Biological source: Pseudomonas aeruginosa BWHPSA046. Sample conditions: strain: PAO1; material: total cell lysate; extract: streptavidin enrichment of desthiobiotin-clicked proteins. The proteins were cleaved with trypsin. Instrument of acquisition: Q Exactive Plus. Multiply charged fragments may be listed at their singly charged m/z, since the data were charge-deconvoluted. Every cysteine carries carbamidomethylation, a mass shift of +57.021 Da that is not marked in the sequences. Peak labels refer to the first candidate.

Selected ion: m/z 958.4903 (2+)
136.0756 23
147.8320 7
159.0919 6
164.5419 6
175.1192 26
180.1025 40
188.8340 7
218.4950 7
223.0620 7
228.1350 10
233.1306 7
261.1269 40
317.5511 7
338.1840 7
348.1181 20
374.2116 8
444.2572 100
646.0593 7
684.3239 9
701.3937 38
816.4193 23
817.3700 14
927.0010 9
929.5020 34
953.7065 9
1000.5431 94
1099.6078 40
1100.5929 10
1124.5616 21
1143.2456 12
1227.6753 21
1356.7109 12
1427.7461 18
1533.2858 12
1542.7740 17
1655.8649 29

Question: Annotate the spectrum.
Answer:
175.1192	y1
228.1350	internal QV
233.1306	a2
261.1269	b2
374.2116	b3
444.2572	y4
701.3937	y7
816.4193	y8
817.3700	b7
929.5020	y9
1000.5431	y10
1099.6078	y11
1227.6753	y12
1356.7109	y13
1427.7461	y14
1542.7740	y15
1655.8649	y16

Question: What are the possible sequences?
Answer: {"IM(ox)LDAEQVALDSGIPATR": "almost certain"}

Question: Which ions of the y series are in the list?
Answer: y1, y4, y7, y8, y9, y10, y11, y12, y13, y14, y15 and y16.

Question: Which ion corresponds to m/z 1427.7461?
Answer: Peak m/z 1427.7461 -> y14: the last 14 residues (AEQVALDSGIPATR), charge 1+.

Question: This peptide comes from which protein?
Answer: NAD(P)-dependent oxidoreductase (CAZ10_32405, A0A1Y3LCU1), residues 137 to 154; the same sequence is also encoded elsewhere (other genes: 3).

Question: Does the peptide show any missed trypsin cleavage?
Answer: None.